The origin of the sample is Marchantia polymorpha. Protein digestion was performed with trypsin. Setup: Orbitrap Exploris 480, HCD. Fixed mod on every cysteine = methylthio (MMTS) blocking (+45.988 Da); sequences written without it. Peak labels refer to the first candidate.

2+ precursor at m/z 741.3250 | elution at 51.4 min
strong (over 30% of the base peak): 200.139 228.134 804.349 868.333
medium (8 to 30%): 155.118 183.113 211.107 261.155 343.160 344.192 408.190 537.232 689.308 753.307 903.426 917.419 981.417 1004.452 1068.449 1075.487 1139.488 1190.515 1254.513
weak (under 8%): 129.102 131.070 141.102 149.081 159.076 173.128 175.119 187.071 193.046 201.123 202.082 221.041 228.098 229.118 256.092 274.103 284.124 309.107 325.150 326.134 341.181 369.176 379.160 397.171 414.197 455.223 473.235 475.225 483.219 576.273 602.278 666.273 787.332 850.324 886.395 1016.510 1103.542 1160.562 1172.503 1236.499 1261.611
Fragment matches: y_3 = 261.16; y_4 = 408.19; y_5 = 537.23; y_6 = 666.27; y_7 = 753.31; y_8 = 868.33; y_9 = 981.42; y_10 = 1068.45; y_11 = 1139.49; y_12 = 1254.51; b_2 = 228.13; b_3 = 343.16; b_4 = 414.20; y_1-H2O = 129.10; y_4-CH4SO = 344.19; y_5-CH4SO = 473.24; y_6-CH4SO = 602.28; y_7-CH4SO = 689.31; y_8-H2O = 850.32; y_9-CH4SO = 917.42; y_10-CH4SO = 1004.45; y_11-CH4SO = 1075.49; y_12-CH4SO = 1190.52; y_12-H2O = 1236.50; b_2-NH3 = 211.11; b_3-H2O = 325.15; b_3-NH3 = 326.13; b_4-NH3 = 397.17; b_5-H2O = 483.22; a_2 = 200.14; int(AS) = 159.08; int(SL-CO) = 173.13; int(SL-H2O) = 183.11; int(DA) = 187.07; int(SL) = 201.12; int(LD) = 229.12; int(DAS-H2O) = 256.09; int(DAS) = 274.10
Peptide: NLDASLDSEEM(+15.99)GGK - almost certain, 99%
PTMs: oxidation on M11; Calculated mass: 1480.6352 Da; Precursor mass error: +0.2 ppm; Matched intensity: 76%; Backbone bonds with an ion: 10 of 13; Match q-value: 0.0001; From protein: Protein kinase domain-containing protein (Mp_7g09940, A0AAF6BXX8); Species: Marchantia polymorpha